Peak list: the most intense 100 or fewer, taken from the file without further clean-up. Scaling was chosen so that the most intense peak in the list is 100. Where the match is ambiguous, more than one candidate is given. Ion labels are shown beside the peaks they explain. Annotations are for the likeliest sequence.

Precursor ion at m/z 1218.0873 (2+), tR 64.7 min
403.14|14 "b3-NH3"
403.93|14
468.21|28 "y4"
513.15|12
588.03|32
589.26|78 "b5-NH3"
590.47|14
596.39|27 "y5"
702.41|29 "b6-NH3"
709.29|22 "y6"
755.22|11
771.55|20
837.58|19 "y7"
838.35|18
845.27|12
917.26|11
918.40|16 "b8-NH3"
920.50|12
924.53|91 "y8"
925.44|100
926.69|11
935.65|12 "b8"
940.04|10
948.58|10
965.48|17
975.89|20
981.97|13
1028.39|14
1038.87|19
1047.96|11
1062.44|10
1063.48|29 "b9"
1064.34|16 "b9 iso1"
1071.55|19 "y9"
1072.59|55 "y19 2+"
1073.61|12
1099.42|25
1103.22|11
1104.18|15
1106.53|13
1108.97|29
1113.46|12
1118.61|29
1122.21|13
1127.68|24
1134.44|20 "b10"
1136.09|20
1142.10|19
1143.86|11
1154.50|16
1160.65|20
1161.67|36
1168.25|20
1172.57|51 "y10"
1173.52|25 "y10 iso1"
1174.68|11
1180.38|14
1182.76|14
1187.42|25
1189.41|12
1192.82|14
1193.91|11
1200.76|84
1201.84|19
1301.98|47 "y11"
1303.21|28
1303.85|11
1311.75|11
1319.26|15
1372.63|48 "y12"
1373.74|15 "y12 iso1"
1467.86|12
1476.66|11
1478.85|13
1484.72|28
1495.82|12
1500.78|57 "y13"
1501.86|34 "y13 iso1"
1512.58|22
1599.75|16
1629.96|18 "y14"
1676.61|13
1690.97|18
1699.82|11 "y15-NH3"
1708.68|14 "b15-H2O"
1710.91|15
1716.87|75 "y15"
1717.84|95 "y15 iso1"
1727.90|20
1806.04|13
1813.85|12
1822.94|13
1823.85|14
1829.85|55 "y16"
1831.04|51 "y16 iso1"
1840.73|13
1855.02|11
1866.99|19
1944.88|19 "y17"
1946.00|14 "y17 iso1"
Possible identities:
1. QYQADISEQAETFSQIQSAYK, 99%
PTMs: none; Formula: C106H159N27O39; Intensity explained: 47%; Backbone bonds with an ion: 15 of 20; Stretches of unproven order: Q1-Y2, Q3-A4, S18-K21

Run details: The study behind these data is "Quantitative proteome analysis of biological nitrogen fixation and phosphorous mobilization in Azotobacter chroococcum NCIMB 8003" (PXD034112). Sample conditions: organism: Azotobacter chroococcum; strain: NCIMB 8003; material: cells. The digestion used trypsin. Instrument used: Orbitrap Fusion. Fragmentation used: CID. Fragment tolerance: 0.5 m/z.